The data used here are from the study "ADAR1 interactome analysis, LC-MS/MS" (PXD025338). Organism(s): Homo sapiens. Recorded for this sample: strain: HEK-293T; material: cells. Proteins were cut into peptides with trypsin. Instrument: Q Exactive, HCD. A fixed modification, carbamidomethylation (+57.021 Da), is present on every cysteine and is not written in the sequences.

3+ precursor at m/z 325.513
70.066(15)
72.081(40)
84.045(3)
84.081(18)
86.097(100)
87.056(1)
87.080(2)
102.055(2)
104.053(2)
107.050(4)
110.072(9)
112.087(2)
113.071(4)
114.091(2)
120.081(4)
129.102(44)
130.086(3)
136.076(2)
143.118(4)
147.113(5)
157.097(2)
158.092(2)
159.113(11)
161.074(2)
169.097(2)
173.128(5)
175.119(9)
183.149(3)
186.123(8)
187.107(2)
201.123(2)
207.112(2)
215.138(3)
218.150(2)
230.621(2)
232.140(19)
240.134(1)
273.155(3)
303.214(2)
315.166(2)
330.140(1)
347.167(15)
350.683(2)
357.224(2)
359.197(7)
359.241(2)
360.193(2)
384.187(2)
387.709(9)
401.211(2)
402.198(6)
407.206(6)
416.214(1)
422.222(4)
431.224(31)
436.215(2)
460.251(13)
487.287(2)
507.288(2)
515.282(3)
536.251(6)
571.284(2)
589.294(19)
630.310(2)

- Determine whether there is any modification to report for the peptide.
  Yes, list deamidation on N7.

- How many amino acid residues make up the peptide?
  9 amino acid residues.

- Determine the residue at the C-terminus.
  Arginine, i.e. R.

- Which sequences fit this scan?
  LSGKEIN[Deamidated]GR [0.99]

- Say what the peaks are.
  84.045 -> E-H2O immonium, 84.081 -> K-NH3 immonium, 86.097 -> L/I immonium, 102.055 -> E immonium, 112.087 -> R-NH3 immonium, 158.092 -> y1-NH3+, 173.128 -> a2+, 175.119 -> y1+, 186.123 -> internal-GK, 201.123 -> b2+, 232.140 -> y2+, 240.134 -> b3-H2O+, 273.155 -> internal-SGK, 315.166 -> internal-GKE, 330.140 -> y3-NH3+, 347.167 -> y3+, 350.683 -> y6-NH3++, 359.197 -> y6++, 387.709 -> y7++, 402.198 -> internal-SGKE, 422.222 -> y8-H2O++, 431.224 -> y8++, 460.251 -> y4+, 487.287 -> a5+, 515.282 -> b5+, 571.284 -> y5-H2O+, 589.294 -> y5+

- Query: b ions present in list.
  b2 and b5.

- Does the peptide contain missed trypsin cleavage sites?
  The count is 1, after K4.

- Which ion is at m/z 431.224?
  m/z 431.224 is y8++: the last 8 residues (SGKEINGR), charge 2+.